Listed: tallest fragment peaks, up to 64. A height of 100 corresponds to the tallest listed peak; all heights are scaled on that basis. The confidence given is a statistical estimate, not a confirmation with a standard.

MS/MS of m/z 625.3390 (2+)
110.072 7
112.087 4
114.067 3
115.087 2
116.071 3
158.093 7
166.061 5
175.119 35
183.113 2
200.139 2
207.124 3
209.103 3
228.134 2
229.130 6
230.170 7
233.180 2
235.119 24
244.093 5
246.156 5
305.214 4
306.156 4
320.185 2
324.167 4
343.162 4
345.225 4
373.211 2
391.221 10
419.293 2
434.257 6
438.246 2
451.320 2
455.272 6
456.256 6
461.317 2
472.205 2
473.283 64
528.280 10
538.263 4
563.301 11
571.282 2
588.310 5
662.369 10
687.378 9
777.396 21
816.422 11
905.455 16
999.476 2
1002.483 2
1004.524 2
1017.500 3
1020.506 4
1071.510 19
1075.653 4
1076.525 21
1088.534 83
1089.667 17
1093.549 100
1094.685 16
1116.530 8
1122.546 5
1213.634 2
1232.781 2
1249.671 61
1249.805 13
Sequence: (tmtpro)-EEVDQVAR 99%
Modified residues: a TMTpro tag on the N-terminus
Formula: C46[13C]7H89N13[15N]2O19
Theoretical neutral mass: 1248.6635 Da
Intensity explained: 42%
Source protein: Protein SCO1 homolog, mitochondrial (SCO1, O75880)
Protein's organism: Homo sapiens
Order not shown by the fragments: none
Explained peaks:
mz,ion
112.09,imm R-NH3
158.09,y1-NH3
175.12,y1
229.13,y2-NH3
246.16,y2
305.21,intact tag
343.16,internal VDQ
345.23,y3
434.26,b1
455.27,y4-H2O
456.26,y4-NH3
472.21,internal EVDQ
473.28,y4
563.30,b2
571.28,y5-NH3
588.31,y5
662.37,b3
687.38,y6
777.40,b4
816.42,y7
905.46,b5
1004.52,b6
1249.67,precursor

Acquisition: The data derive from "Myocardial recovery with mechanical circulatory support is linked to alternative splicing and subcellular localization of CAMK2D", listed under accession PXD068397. Origin (species): Homo sapiens. Heart tissue reduced/alkylated (TCEP, chloroacetamide), SP3 Lys-C/trypsin digestion, TiO2 then Fe-NTA phosphopeptide enrichment, TMTpro labelling, high-pH reversed-phase fractionation into 12 fractions, nanoLC C18 on Q Exactive HF-X, DDA top15 HCD. The proteins were cleaved with trypsin. Instrument used: Q Exactive HF-X. Charge deconvolution was applied to those fragments whose charge was readable.